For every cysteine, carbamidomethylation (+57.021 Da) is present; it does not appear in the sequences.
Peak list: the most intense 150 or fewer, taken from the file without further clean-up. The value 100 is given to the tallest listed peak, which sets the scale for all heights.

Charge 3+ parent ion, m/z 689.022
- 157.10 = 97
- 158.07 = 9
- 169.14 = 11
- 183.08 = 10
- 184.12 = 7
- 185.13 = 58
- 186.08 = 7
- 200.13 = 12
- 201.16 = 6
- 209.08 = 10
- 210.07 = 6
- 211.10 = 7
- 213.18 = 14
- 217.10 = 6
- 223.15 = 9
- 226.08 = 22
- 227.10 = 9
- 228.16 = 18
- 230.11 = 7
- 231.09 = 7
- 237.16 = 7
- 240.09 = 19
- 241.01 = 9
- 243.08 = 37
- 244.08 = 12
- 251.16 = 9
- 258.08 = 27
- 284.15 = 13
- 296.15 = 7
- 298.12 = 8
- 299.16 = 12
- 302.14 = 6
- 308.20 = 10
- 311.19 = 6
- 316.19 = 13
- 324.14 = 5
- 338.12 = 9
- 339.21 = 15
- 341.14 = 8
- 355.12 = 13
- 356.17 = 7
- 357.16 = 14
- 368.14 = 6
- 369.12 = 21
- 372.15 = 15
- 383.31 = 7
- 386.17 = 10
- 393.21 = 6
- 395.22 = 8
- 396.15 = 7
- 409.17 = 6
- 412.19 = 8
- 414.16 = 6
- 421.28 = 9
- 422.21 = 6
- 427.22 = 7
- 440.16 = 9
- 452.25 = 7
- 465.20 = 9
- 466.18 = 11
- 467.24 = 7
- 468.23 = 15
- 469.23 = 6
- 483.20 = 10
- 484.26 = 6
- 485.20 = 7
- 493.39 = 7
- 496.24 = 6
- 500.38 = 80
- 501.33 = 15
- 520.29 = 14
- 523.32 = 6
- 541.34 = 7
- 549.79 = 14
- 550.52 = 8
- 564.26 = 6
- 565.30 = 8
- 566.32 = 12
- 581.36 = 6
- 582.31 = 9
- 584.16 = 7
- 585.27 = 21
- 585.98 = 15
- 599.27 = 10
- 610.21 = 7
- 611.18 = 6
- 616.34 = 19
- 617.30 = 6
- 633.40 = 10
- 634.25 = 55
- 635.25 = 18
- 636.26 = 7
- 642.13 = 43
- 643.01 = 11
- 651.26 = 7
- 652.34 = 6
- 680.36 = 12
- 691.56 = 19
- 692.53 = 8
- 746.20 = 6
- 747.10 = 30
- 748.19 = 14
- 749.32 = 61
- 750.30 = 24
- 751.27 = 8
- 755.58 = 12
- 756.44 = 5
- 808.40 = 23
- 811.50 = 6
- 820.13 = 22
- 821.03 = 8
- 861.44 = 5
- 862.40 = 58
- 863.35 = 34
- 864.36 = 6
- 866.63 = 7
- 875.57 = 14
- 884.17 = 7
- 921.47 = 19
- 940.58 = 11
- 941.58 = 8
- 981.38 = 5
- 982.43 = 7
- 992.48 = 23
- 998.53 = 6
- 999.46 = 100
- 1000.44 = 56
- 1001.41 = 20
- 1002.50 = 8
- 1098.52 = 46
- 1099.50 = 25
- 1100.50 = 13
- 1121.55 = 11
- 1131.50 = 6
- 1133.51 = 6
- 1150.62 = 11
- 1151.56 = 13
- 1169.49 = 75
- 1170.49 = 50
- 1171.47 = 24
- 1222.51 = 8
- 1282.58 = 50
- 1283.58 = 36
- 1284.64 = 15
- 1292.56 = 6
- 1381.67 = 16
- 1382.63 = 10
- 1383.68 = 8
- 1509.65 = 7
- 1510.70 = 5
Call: ALNQEQVIAVHIDNGFMR[Label:13C(6)15N(4)] - 0.99
PTMs: a heavy SILAC label on R18
Calculated monoisotopic mass: 2064.0450 Da
Cleavages seen: 13 of 17
Protein match: GMP synthase [glutamine-hydrolyzing] (GMPS, P49915)
Measured neutral mass: 2064.044 Da
Peak identities: {"157.10": "a2+", "185.13": "y1+ or b2+", "298.12": "y2-H2O+", "299.16": "b3+", "316.19": "y2+", "409.17": "b4-H2O+", "427.22": "b4+", "500.38": "y8++", "520.29": "y4+", "549.79": "y9++", "585.27": "y10++", "634.25": "y5+", "635.25": "y5+ isotope", "642.13": "y11++", "691.56": "y12++", "749.32": "y6+", "750.30": "y6+ isotope", "755.58": "y13++", "820.13": "y14++", "862.40": "y7+", "863.35": "y7+ isotope", "875.57": "b16++", "884.17": "y15++", "982.43": "y8-NH3+", "999.46": "y8+", "1000.44": "y8+ isotope", "1098.52": "y9+", "1099.50": "y9+ isotope", "1151.56": "y10-H2O+", "1169.49": "y10+", "1170.49": "y10+ isotope", "1282.58": "y11+", "1283.58": "y11+ isotope", "1381.67": "y12+", "1382.63": "y12+ isotope"}

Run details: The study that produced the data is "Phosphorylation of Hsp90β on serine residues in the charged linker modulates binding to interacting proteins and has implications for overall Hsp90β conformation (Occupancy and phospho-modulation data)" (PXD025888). Sampled organism(s): Homo sapiens. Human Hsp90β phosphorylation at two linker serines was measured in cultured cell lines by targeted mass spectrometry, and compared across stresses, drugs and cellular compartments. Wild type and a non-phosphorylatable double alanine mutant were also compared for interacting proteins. Instrument of acquisition: Orbitrap Fusion. MS2 resolution: low (0.5 m/z tolerance).